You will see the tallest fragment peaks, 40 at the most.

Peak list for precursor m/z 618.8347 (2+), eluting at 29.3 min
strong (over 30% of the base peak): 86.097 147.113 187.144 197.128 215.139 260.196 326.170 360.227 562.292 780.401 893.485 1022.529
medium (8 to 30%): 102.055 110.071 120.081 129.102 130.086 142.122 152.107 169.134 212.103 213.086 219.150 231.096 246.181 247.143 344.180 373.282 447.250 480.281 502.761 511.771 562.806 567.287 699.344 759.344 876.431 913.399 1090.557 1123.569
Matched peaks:
- y1 +K, 147.113
- y2 +V, 246.181
- y4 +SF, 480.281
- y6 +YH, 780.401
- y7 +L, 893.485
- y7^2, 447.250
- y8 +E, 1022.529
- y8^2, 511.771
- y9 +T, 1123.569
- y9^2, 562.292
- b2 +LT, 215.139
- b3 +E, 344.180
- b9, 1090.557
- y1-H2O, 129.102
- y1-NH3, 130.086
- y8-H2O^2, 502.761
- b2-H2O, 197.128
- b3-H2O, 326.170
- a2, 187.144
- int. TE-H2O, 213.086
- int. FV-CO, 219.150
- int. TE, 231.096
- int. FV, 247.143
- immonium L/I, 86.097
- immonium E, 102.055
- immonium H, 110.071
- immonium F, 120.081
Best hit: LTELYHSFVK, probability 99%
Molecular formula: C59H89N13O16 | Monoisotopic mass: 1235.6550 Da | Explained intensity: 79% | Protein: Enolase (NEZAVI_LOCUS12831, A0A9P0HMG5) | Organism: Nezara viridula | Residues whose order the peaks leave open: Y5-H6, S7-F8

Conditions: The biological material was derived from Nezara viridula. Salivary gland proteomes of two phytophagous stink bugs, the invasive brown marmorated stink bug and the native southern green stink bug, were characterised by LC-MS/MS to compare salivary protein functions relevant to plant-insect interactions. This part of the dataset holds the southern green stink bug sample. Experimental condition: material: salivary glands; sex and stage: mature female; extract: soluble protein extract, trypsin digest. Cleavage enzyme: trypsin. Acquisition instrument: Q Exactive Plus.